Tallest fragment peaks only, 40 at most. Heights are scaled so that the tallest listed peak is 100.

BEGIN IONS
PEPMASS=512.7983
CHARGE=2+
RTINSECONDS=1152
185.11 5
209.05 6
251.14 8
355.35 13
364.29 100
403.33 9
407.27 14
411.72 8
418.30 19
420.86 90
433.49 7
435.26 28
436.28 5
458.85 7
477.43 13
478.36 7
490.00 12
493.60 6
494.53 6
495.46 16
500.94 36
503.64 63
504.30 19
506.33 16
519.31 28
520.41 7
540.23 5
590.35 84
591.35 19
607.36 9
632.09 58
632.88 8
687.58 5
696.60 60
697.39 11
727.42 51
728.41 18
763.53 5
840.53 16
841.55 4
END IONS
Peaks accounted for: 364.29 -> y7²⁺ | 420.86 -> y8²⁺ | 590.35 -> y6 | 503.64 -> parent-H2O²⁺ | 727.42 -> y7 | 435.26 -> b4 | 519.31 -> y5 | 591.35 -> y6+i | 418.30 -> y4 | 728.41 -> y7+i | 506.33 -> b5 | 840.53 -> y8 | 407.27 -> a4 | 355.35 -> y7-H2O²⁺ | 477.43 -> y9²⁺ | 607.36 -> b6 | 411.72 -> y8-H2O²⁺ | 251.14 -> y5-H2O²⁺ | 520.41 -> y5+i | 185.11 -> b2 | 436.28 -> b4+i | 763.53 -> b8 | 841.55 -> y8+i
Possible identities:
1. ALLHATGVSR - 0.99
Modified residues: none; Molecular formula: C44H77N15O13; Precursor mass error: -0.5 ppm; Matched intensity: 69%; Neutral mass: 1023.582 Da; Order taken from the database: G7-V8, S9-R10

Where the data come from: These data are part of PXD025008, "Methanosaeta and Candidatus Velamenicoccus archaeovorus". Sample details: run type: fraction series; organism: Methanosaeta and Candidatus Velamenicoccus archaeovorus (enrichment culture); material: cells; medium: methanogenic medium with limonene as carbon source; extract: 10 000 S pellet (10kS cells); fraction: gel slice 01. Protein cleavage by trypsin. Peptides were fragmented with CID and the spectra were recorded on LTQ Orbitrap Velos. Fragment masses are of low resolution, good to about 0.5 m/z.